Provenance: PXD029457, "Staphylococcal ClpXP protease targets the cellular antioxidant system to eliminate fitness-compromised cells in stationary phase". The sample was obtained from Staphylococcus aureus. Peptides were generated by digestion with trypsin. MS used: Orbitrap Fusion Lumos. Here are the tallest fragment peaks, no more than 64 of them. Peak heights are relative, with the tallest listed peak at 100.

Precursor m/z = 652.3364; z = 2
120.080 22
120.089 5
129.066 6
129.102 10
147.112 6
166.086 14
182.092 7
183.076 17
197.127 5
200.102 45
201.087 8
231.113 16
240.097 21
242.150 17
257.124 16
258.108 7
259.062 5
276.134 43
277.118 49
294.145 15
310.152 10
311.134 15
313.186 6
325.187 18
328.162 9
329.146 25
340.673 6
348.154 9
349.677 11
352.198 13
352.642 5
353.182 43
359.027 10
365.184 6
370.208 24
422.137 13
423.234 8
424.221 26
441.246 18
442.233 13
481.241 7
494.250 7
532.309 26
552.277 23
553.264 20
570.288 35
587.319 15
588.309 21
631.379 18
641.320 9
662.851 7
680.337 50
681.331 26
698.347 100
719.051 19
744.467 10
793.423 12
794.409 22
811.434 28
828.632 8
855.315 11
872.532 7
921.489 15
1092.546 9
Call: QQIAEQIQAQF
Posterior probability: 0.99
Also possible: none
Mods: none | Formula: C57H90N16O19 | Precursor mass error: +1.1 ppm | Share of listed intensity explained: 73% | Backbone bonds with an ion: 9 of 10 | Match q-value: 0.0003 | Stretches of unproven order: none
Ions assigned:
120.080 22 F immonium
120.089 5 unassigned
129.066 6 unassigned
129.102 10 unassigned
147.112 6 unassigned
166.086 14 y1
182.092 7 unassigned
183.076 17 int. AE-H2O
197.127 5 unassigned
200.102 45 int. QA
201.087 8 int. AE
231.113 16 unassigned
240.097 21 b2-NH3
242.150 17 int. QI
257.124 16 b2
258.108 7 int. EQ
259.062 5 unassigned
276.134 43 y2-H2O
277.118 49 y2-NH3
294.145 15 y2
310.152 10 unassigned
311.134 15 int. AEQ-H2O
313.186 6 int. QIA
325.187 18 unassigned
328.162 9 int. QAQ
329.146 25 int. AEQ
340.673 6 unassigned
348.154 9 y3-NH3
349.677 11 unassigned
352.198 13 b3-H2O
352.642 5 unassigned
353.182 43 b3-NH3
359.027 10 unassigned
365.184 6 y3
370.208 24 b3
422.137 13 unassigned
423.234 8 b4-H2O
424.221 26 b4-NH3
441.246 18 b4
442.233 13 int. QIAE
481.241 7 unassigned
494.250 7 unassigned
532.309 26 unassigned
552.277 23 b5-H2O
553.264 20 b5-NH3
570.288 35 b5
587.319 15 unassigned
588.309 21 unassigned
631.379 18 unassigned
641.320 9 unassigned
662.851 7 unassigned
680.337 50 b6-H2O
681.331 26 b6-NH3
698.347 100 b6
719.051 19 unassigned
744.467 10 unassigned
793.423 12 b7-H2O
794.409 22 b7-NH3
811.434 28 b7
828.632 8 unassigned
855.315 11 unassigned
872.532 7 unassigned
921.489 15 b8-H2O
1092.546 9 unassigned